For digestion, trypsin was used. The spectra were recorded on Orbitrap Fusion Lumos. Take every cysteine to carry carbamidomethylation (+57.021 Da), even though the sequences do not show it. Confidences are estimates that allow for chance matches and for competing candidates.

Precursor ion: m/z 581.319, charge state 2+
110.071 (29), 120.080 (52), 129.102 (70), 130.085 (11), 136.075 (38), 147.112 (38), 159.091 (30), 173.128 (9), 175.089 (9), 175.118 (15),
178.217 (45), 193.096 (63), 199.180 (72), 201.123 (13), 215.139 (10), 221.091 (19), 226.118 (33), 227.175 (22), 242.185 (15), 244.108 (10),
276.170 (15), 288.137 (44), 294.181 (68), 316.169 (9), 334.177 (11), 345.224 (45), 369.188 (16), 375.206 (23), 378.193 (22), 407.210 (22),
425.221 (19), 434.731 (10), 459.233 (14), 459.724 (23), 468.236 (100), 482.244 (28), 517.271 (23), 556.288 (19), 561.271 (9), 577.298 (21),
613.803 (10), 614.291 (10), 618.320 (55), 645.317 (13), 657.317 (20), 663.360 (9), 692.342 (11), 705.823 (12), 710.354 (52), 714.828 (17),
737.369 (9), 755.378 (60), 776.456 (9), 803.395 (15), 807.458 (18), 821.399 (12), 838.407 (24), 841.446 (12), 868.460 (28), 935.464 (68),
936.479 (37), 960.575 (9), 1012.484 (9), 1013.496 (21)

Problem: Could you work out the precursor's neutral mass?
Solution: From (m/z − 1.00728) × 2 we get 1160.623 Da.

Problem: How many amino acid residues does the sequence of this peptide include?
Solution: Number of residues: 10.

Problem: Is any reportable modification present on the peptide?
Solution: No modifications to list.

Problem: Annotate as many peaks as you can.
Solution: 147.11 (y1 +K), 375.21 (y3 +PM), 710.35 (y6 +TSF), 838.41 (y7 +Q), 935.46 (y8 +P), 468.24 (y8(2+)), 227.18 (b2 +LL), 129.10 (y1-18), 130.09 (y1-17), 692.34 (y6-18), 459.23 (y8-18(2+)), 459.72 (y8-17(2+)), 199.18 (a2), 120.08 (immonium F)

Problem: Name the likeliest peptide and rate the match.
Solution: LLPQTSFPMK - almost certain, 99%